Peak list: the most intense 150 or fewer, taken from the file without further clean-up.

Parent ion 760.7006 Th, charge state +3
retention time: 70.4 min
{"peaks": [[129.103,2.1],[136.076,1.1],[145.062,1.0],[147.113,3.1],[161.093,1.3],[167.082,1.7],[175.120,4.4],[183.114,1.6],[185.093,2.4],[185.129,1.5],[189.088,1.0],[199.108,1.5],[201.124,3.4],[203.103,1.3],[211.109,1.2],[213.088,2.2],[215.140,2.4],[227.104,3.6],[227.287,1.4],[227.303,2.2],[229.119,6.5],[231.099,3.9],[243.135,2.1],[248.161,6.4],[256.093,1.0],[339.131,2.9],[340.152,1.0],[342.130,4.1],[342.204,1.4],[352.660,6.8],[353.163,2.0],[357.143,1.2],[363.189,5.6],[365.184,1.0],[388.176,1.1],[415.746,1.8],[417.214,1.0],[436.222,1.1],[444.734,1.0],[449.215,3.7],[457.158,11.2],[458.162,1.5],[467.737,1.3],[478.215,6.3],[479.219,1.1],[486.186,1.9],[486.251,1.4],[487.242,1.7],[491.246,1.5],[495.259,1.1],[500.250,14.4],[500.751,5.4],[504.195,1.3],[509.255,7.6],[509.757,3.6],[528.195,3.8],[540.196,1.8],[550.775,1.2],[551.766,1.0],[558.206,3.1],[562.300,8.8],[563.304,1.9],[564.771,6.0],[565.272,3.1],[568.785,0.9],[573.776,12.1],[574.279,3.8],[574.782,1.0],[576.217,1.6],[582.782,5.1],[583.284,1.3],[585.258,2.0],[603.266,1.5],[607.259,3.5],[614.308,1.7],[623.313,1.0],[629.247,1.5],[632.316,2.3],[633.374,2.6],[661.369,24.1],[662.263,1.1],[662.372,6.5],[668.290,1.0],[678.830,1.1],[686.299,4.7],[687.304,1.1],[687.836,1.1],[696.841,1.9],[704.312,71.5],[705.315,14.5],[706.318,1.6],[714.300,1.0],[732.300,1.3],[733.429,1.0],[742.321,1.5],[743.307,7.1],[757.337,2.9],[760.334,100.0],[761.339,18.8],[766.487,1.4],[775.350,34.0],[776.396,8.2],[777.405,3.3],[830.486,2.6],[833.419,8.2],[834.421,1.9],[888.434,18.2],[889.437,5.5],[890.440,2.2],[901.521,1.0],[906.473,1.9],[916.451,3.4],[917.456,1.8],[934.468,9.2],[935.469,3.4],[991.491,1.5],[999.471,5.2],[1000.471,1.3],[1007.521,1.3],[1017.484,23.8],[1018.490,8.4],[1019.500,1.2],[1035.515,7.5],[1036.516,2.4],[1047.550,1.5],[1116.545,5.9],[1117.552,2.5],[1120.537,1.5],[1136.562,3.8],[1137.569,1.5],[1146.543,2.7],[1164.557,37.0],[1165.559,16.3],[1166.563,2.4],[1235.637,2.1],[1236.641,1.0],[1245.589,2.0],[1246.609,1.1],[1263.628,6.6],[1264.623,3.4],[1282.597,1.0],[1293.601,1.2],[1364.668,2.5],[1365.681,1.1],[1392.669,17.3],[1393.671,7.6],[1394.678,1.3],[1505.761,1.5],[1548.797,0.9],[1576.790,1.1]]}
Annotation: 147.11 is y1, 248.16 is y2, 363.19 is y3, 478.22 is y4, 607.26 is y5, 704.31 is y6, 352.66 is y6++, 775.35 is y7, 388.18 is y7++, 888.43 is y8, 1017.48 is y9, 1116.55 is y10, 1245.59 is y11, 916.45 is y17++, 449.22 is b3, 562.30 is b4, 661.37 is b5, 776.40 is b6, 833.42 is b7, 417.21 is b7++, 934.47 is b8, 467.74 is b8++, 1035.52 is b9, 1164.56 is b10, 582.78 is b10++, 1263.63 is b11, 632.32 is b11++, 1392.67 is b12, 696.84 is b12++, 1505.76 is b13, 1576.79 is b14, 129.10 is y1-H2O, 231.10 is y4-NH3++, 686.30 is y6-H2O, 757.34 is y7-H2O, 999.47 is y9-H2O, 509.26 is b9-H2O++, 1146.54 is b10-H2O, 573.78 is b10-H2O++, 1246.61 is b11-NH3, 623.31 is b11-H2O++, 687.84 is b12-H2O++, 633.37 is a5, 906.47 is a8, 1007.52 is a9, 1136.56 is a10, 1235.64 is a11, 1364.67 is a12, 1548.80 is a14, 185.09 is int. TT-H2O, 185.13 is int. LA, 199.11 is int. PE-CO, 201.12 is int. EV-CO, 203.10 is int. TT, 211.11 is int. EV-H2O, 215.14 is int. EI-CO, 227.10 is int. PE, 229.12 is int. EV, 243.14 is int. EI, 342.13 is int. PED, 342.20 is int. EIV, 457.16 is int. PEDD, 558.21 is int. PEDDT, 136.08 is imm. Y, 353.16 is y6++ 13C, 458.16 is int. PEDD 13C, 479.22 is y4 13C, 509.76 is b9-H2O++ 13C, 563.30 is b4 13C, 574.28 is b10-H2O++ 13C, 574.78 is b10-H2O++ 13C2, 583.28 is b10++ 13C, 662.37 is b5 13C, 687.30 is y6-H2O 13C, 705.32 is y6 13C, 706.32 is y6 13C2, 777.41 is b6 13C, 834.42 is b7 13C, 889.44 is y8 13C, 890.44 is y8 13C2, 935.47 is b8 13C, 1000.47 is y9-H2O 13C, 1018.49 is y9 13C, 1019.50 is y9 13C2, 1036.52 is b9 13C, 1117.55 is y10 13C, 1137.57 is a10 13C, 1165.56 is b10 13C, 1166.56 is b10 13C2, 1236.64 is a11 13C, 1264.62 is b11 13C, 1365.68 is a12 13C, 1393.67 is b12 13C, 1394.68 is b12 13C2
Proposed peptide: RYEIVN(deam)GTTEVELAPEDDTK (99%)
Modifications: deamidation on N6
Monoisotopic mass: 2279.0805 Da
Intensity explained: 71%
Backbone bonds with an ion: 17 of 19
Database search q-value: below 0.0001
Neutral mass: 2279.080 Da
Order taken from the database: R1-E3

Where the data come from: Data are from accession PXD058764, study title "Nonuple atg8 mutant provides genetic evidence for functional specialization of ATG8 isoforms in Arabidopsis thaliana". The sample material stems from Arabidopsis thaliana. Sample conditions: strain: Col-0; material: seedlings, 7-day-old; extract: streptavidin pull-down of biotinylated proteins, on-bead trypsin digest. The digestion used trypsin. Fragmentation: HCD; instrument: Orbitrap Exploris 480.